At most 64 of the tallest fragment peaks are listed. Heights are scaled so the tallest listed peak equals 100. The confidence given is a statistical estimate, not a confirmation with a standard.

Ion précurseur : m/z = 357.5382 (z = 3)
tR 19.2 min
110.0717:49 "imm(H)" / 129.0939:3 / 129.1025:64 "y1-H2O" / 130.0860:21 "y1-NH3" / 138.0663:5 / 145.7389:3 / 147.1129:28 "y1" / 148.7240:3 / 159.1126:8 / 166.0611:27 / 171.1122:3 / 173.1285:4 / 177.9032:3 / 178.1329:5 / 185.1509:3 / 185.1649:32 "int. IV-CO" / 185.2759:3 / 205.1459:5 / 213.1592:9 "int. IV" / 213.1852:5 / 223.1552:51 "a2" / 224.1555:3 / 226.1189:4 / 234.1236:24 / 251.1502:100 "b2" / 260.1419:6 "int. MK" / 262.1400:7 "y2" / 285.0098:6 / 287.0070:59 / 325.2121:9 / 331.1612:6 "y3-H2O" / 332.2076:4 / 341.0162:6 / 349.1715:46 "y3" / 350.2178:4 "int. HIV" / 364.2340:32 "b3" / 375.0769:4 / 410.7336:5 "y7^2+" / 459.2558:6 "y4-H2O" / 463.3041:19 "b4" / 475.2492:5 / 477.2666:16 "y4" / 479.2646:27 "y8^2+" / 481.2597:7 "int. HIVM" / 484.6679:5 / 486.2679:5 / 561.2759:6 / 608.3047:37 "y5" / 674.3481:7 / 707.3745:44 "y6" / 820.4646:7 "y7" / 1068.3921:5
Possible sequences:
1) IHIVMKSDK (confidence 0.99)
Theoretical neutral mass: 1069.5954 Da
Mass error: -2.5 ppm
Share of listed intensity explained: 73%
Protein match: U6 snRNA-associated Sm-like protein LSm5 (LSM5, Q9Y4Y9)
Position in protein: 26-34
Neutral mass: 1069.593 Da

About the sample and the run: The sample analysed here came from Homo sapiens. The proteins underwent trypsin digestion. The experiment used HCD for fragmentation.